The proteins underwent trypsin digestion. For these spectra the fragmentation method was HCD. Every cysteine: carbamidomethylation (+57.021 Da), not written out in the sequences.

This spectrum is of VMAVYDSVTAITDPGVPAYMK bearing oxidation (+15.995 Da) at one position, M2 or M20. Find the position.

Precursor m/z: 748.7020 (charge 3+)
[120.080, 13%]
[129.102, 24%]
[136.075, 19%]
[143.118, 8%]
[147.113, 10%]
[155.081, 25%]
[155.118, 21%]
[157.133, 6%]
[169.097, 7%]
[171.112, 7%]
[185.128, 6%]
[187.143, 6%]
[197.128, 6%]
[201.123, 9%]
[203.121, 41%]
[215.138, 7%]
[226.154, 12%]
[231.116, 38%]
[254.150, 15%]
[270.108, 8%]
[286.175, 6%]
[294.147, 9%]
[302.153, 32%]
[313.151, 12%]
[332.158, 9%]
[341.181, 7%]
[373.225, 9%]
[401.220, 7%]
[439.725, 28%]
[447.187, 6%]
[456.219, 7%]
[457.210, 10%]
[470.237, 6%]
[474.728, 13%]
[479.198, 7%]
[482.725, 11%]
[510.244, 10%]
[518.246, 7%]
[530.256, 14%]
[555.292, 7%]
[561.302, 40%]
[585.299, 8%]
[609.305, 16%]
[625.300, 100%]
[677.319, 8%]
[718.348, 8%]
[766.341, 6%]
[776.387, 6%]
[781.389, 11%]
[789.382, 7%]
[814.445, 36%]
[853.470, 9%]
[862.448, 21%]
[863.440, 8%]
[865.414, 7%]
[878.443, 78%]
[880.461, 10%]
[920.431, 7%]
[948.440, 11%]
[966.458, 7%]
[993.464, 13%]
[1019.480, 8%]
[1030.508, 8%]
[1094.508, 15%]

Site = M20; peptide = VMAVYDSVTAITDPGVPAYM(ox)K. Supporting ion data: b2 at 231.116, y5 at 625.300 and y8 at 878.443. Fit: M20, not M2.

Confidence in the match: 99%
What each peak is: 129.102 y1-18 | 136.075 Y immonium | 143.118 AV-28 internal | 147.113 y1 | 155.081 PG internal | 157.133 AI-28 internal | 169.097 PA internal | 171.112 AV internal | 185.128 AI internal | 187.143 IT-28 internal | 197.128 VP internal | 201.123 VT internal | 203.121 a2 | 215.138 IT internal | 231.116 b2 | 254.150 PGV internal | 270.108 DPG internal | 286.175 TAI internal | 294.147 y2 | 302.153 b3 | 313.151 y5^2+ | 332.158 PAY internal | 373.225 a4 | 401.220 b4 | 439.725 y8^2+ | 457.210 y3 | 561.302 y5-64 | 585.299 PGVPAY internal | 625.300 y5 | 766.341 b7 | 781.389 y7 | 814.445 y8-64 | 865.414 b8 | 878.443 y8 | 948.440 b9-18 | 966.458 b9 | 993.464 y9 | 1019.480 b10-18 | 1094.508 y10